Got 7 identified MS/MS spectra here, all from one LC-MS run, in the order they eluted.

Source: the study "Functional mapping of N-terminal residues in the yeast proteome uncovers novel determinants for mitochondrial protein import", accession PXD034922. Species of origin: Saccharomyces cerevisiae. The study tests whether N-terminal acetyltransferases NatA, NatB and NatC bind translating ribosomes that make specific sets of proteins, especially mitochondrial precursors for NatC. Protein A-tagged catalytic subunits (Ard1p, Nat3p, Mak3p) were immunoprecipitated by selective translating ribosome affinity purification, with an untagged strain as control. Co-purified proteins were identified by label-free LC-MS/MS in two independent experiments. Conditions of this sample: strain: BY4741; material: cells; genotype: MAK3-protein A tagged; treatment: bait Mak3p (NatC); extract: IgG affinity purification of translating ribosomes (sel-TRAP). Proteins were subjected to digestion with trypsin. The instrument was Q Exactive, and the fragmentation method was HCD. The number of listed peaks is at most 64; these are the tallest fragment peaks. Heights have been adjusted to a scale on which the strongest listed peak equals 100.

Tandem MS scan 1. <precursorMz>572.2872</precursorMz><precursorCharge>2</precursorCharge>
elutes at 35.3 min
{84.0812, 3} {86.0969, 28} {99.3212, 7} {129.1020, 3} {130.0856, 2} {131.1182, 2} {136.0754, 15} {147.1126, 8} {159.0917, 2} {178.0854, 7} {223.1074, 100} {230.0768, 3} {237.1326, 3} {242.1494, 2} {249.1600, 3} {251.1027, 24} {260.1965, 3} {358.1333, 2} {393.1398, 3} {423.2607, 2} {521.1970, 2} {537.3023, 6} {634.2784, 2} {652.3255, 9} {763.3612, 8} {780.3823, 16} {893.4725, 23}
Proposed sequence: SYLQDNYLK
Estimated probability: 0.99
Modified residues: none
Molecular formula: C52H78N12O17
Theoretical neutral mass: 1142.5608 Da
Backbone bonds with an ion: 7 of 8
Neutral mass: 1142.560 Da
Residues the ladder does not order: S1-Y2
Fragment ions:
imm K-NH3	84.0812
imm L/I	86.0969
y1-H2O	129.1020
y1-NH3	130.0856
imm Y	136.0754
y1	147.1126
a2	223.1074
int(DN)	230.0768
int(LQ)	242.1494
b2	251.1027
y2	260.1965
int(QDN)	358.1333
int(DNY)	393.1398
y3	423.2607
int(QDNY)	521.1970
y4	537.3023
y5	652.3255
y6-NH3	763.3612
y6	780.3823
y7	893.4725

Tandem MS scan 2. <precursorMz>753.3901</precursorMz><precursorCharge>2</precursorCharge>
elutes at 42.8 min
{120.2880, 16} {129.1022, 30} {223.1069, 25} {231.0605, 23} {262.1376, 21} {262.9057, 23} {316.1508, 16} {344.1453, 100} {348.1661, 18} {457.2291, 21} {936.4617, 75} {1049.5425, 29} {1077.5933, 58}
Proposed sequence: DDLLITTGTDSQVK
Estimated probability: 0.90
Modified residues: none
Molecular formula: C63H108N16O26
Theoretical neutral mass: 1504.7621 Da
Backbone bonds with an ion: 4 of 13
Neutral mass: 1504.766 Da
Residues the ladder does not order: T6-K14
Fragment ions:
y1-H2O	129.1022
b2	231.0605
a3	316.1508
b3	344.1453
b4	457.2291
y9	936.4617
y10	1049.5425

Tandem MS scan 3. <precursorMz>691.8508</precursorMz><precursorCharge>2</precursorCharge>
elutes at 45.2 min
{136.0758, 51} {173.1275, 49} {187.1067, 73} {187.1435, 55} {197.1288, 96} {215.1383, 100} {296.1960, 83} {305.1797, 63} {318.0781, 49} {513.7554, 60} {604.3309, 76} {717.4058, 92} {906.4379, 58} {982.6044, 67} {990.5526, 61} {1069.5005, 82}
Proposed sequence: LTVYNSVDWTGK
Estimated probability: 0.90
Modified residues: none
Molecular formula: C63H95N15O20
Theoretical neutral mass: 1381.6878 Da
Backbone bonds with an ion: 4 of 11
Neutral mass: 1381.687 Da
Residues the ladder does not order: L1-T2, N5-W9, T10-K12
Fragment ions:
imm Y	136.0758
y2-NH3	187.1067
a2	187.1435
b2-H2O	197.1288
b2	215.1383
b3-H2O	296.1960
y3	305.1797
y8	906.4379
y9	1069.5005

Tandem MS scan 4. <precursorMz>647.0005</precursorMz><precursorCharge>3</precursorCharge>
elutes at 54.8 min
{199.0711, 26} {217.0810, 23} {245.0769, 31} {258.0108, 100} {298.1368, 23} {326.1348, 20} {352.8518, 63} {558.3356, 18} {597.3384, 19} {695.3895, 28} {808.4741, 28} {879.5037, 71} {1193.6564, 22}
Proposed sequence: EDVESSVSNLALHNLVGR
Estimated probability: 0.90
Modified residues: none
Molecular formula: C81H135N25O30
Theoretical neutral mass: 1937.9807 Da
Backbone bonds with an ion: 6 of 17
Neutral mass: 1937.980 Da
Residues the ladder does not order: E1-D2, V3-V7, S8-L10, N14-R18
Fragment ions:
a2	217.0810
b2	245.0769
b3-H2O	326.1348
y5	558.3356
y11^2	597.3384
y6	695.3895
y7	808.4741
y8	879.5037
y11	1193.6564

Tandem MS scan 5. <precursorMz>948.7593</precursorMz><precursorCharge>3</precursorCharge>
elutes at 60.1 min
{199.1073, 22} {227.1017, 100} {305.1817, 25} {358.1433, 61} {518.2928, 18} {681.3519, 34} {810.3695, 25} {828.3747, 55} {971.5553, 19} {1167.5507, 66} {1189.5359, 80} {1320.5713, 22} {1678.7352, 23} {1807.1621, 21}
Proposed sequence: LPTNEDGTPLEPEMMSEEYYAAASAK
Estimated probability: 0.90
Modified residues: none
Molecular formula: C122H186N28O46S2
Theoretical neutral mass: 2843.2517 Da
Backbone bonds with an ion: 7 of 25
Neutral mass: 2843.256 Da
Residues the ladder does not order: L1-T8, P9-E11, P12-M14, S16-Y19, S24-K26
Fragment ions:
int(PT)	199.1073
int(EP)	227.1017
y3	305.1817
int(PEM)	358.1433
y6	518.2928
y7	681.3519
b8-H2O	810.3695
b8	828.3747
b11	1167.5507
y11	1189.5359
y12	1320.5713

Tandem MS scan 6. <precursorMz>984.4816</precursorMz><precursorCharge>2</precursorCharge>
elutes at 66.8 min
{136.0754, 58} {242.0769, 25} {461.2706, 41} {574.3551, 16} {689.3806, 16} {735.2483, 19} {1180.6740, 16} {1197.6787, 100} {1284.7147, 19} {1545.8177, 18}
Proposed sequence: DSGYSSSSPGQLLDILNSK
Estimated probability: 0.90
Modified residues: none
Molecular formula: C83H134N22O33
Theoretical neutral mass: 1966.9484 Da
Backbone bonds with an ion: 6 of 18
Neutral mass: 1966.949 Da
Residues the ladder does not order: D1-Y4, P9-L13, L16-K19
Fragment ions:
imm Y	136.0754
b3-H2O	242.0769
y4	461.2706
y5	574.3551
y6	689.3806
y11	1197.6787
y12	1284.7147
y15	1545.8177

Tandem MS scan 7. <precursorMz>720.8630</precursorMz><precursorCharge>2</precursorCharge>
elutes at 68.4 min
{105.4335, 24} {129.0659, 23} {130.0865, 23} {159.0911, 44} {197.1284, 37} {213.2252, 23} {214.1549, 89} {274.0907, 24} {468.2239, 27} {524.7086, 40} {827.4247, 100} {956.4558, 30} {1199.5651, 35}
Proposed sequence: QIGWEGFDTFLK
Estimated probability: 0.90
Modified residues: none
Molecular formula: C69H97N15O19
Theoretical neutral mass: 1439.7085 Da
Backbone bonds with an ion: 3 of 11
Neutral mass: 1439.711 Da
Residues the ladder does not order: Q1-I2, G3-W4, G6-K12
Fragment ions:
y1-NH3	130.0865
imm W	159.0911
a2	214.1549
b4-NH3	468.2239
y7	827.4247
y8	956.4558
y10	1199.5651